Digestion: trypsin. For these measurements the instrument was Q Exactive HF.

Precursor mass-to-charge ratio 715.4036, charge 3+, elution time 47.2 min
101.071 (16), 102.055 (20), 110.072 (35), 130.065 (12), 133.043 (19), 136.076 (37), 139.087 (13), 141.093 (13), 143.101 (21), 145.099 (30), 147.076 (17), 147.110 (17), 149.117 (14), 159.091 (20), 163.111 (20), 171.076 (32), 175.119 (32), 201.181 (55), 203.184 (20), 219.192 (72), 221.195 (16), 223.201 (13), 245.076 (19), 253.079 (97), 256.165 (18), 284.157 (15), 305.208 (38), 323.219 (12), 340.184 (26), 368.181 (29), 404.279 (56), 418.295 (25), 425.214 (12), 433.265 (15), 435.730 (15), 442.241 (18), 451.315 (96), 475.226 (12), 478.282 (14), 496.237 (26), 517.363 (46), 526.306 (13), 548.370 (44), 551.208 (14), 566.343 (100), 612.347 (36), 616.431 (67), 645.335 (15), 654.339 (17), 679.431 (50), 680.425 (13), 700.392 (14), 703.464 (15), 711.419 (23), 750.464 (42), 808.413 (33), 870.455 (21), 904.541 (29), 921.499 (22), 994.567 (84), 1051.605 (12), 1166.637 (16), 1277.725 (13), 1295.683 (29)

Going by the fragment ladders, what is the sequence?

Charge 3+ and m/z 715.4036 put the neutral mass of the precursor at 2143.189 Da.

The y series goes from the C-terminus, and its starting value is water plus a proton (19.018):
y1 451.315: +432.297 = K(+304.21)
y2 566.343: +115.028 = maybe D
y3 679.431: +113.088 = L/I
y4 750.464: +71.033 = A
From the last y ion to the whole peptide (MH+): 1393.73 = a gap of unknown composition

b ions in order from the N-terminus, measured from a proton (1.007):
b1 404.279: +403.272 = V with the terminal +304.21
b2 517.363: +113.084 = L/I
b3 616.431: +99.068 = V
b4 703.464: +87.033 = S
b6 904.541: +201.077 = a gap (could be N + S, in either order)
b7 1051.605: +147.064 = F
b8 1166.637: +115.032 = D
b9 1295.683: +129.046 = E

The complement of y 750.464 lies 99.06 from b 1295.683: V

Partial sequence: [+304.2054]-VLVS{201.077}FDEVAL{115.028}K[+304.2054]. Each L may be isoleucine.

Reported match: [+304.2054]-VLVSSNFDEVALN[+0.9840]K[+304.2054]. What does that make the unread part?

- SN: calculated 201.075, observed 201.077
- N[+0.9840]: calculated 115.027, observed 115.028
Total: 2143.199 Da calculated, 2143.189 Da from the precursor.

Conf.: almost certain, 99%
Interpreted peaks:
102.055 imm. E
404.279 b1
451.315 y1
517.363 b2
566.343 y2
616.431 b3
679.431 y3
703.464 b4
750.464 y4
904.541 b6
1051.605 b7
1166.637 b8
1295.683 b9